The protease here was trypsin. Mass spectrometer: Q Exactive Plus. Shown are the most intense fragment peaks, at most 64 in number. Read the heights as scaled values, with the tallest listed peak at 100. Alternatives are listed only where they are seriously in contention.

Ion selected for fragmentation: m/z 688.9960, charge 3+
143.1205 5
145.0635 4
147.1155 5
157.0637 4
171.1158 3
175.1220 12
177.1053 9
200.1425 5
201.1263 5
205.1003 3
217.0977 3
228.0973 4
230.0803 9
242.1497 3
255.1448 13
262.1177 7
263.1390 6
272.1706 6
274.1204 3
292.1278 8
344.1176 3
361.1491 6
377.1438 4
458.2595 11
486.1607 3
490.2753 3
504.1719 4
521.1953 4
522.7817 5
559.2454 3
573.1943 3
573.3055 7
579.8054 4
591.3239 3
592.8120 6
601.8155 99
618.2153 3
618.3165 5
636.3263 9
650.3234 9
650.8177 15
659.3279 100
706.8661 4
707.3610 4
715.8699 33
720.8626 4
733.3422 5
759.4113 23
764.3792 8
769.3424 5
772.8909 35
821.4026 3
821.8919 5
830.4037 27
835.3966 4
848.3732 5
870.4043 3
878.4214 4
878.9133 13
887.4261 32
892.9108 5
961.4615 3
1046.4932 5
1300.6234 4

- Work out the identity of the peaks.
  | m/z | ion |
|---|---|
| 255.1448 | y2-17 |
| 262.1177 | FN internal |
| 272.1706 | y2 |
| 274.1204 | b3-18 |
| 292.1278 | b3 |
| 344.1176 | NDN internal |
| 377.1438 | FND internal |
| 458.2595 | y8(2+) |
| 490.2753 | y4 |
| 504.1719 | b5-17 |
| 521.1953 | b5 |
| 522.7817 | y9(2+) |
| 573.3055 | y10(2+) |
| 591.3239 | y5 |
| 592.8120 | y11-18(2+) |
| 601.8155 | y11(2+) |
| 618.2153 | b6-17 |
| 650.3234 | y12-18(2+) |
| 650.8177 | y12-17(2+) |
| 659.3279 | y12(2+) |
| 706.8661 | y13-18(2+) |
| 707.3610 | y13-17(2+) |
| 715.8699 | y13(2+) |
| 759.4113 | y7 |
| 764.3792 | y14-17(2+) |
| 772.8909 | y14(2+) |
| 821.4026 | y15-18(2+) |
| 821.8919 | y15-17(2+) |
| 830.4037 | y15(2+) |
| 878.4214 | y16-18(2+) |
| 878.9133 | y16-17(2+) |
| 887.4261 | y16(2+) |
| 1300.6234 | y12-17 |

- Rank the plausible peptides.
  1) SGFNDNLN[Deamidated]GTERPATFAPR (confidence 0.99)